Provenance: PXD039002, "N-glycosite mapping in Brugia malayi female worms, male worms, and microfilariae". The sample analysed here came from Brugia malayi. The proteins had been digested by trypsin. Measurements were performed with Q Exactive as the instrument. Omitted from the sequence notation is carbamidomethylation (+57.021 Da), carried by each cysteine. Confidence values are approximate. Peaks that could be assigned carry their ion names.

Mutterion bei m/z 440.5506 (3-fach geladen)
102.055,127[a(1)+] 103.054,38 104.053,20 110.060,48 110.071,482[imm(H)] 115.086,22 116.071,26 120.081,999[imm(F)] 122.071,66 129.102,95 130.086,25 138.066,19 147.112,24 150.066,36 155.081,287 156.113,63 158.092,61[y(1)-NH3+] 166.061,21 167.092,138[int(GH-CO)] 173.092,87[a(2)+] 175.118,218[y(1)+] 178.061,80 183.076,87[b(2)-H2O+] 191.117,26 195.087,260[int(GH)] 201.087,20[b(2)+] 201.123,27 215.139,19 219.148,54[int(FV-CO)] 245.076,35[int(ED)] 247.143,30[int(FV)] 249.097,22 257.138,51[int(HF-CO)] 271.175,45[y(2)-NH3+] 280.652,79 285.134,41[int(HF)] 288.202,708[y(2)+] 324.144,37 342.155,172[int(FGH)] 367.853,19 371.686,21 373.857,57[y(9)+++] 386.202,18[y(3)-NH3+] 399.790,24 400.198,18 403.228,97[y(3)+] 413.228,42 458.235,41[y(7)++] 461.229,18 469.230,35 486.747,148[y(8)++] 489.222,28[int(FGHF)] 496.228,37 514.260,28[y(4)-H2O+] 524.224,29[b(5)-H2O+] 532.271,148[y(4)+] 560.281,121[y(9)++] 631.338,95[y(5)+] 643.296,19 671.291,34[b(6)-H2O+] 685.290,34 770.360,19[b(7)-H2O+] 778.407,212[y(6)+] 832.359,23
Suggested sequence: EAFGHFVEDLR (0.99)
Modified residues: none
Chemical formula: C60H86N16O18
Theoretical neutral mass: 1318.6306 Da
Precursor mass error: -0.5 ppm
Backbone bonds with an ion: 9 of 10
Precursor neutral mass: 1318.630 Da
Residues whose order the peaks leave open: E1-A2